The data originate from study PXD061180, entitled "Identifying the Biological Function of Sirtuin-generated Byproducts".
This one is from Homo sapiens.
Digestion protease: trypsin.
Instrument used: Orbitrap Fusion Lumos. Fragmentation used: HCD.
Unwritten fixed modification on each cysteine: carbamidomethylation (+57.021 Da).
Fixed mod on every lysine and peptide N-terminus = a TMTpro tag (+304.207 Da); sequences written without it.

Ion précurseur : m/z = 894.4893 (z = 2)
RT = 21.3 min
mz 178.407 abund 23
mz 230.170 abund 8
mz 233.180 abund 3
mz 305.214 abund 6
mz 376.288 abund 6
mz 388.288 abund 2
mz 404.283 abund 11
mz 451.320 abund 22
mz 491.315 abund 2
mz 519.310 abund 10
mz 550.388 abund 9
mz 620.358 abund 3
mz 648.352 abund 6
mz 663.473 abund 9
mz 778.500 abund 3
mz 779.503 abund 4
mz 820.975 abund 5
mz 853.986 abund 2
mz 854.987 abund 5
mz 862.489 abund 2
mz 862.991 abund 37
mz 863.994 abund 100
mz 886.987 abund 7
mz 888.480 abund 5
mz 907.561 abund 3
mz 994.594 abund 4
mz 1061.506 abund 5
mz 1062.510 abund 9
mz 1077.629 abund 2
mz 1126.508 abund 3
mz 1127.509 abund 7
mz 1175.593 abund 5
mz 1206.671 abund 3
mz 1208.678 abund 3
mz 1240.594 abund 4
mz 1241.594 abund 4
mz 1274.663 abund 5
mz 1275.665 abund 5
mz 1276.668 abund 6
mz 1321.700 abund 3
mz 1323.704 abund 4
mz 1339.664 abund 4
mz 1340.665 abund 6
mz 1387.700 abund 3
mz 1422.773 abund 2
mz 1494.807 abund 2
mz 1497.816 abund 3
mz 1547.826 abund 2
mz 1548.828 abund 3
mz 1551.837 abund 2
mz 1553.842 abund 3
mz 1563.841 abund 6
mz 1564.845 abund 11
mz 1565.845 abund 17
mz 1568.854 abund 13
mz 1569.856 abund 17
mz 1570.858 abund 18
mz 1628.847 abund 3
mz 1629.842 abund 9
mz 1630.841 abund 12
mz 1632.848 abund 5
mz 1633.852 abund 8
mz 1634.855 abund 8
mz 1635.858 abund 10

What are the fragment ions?
m/z 451.32: y1
m/z 404.28: b1
m/z 519.31: b2
m/z 550.39: y2
m/z 663.47: y3
m/z 648.35: b3
m/z 305.21: intact tag
m/z 376.29: a1
m/z 1061.51: b7-CH4SO
m/z 778.50: y4
m/z 620.36: a3
m/z 862.49: parent-CH4SO(2+)
m/z 491.32: a2

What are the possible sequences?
{"VDEM[Oxidation]SQDIVK": 0.99}

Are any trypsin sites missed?
No missed sites.

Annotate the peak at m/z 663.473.
The signal at m/z 663.473 is annotated y3: the last 3 residues (IVK), charge 1+.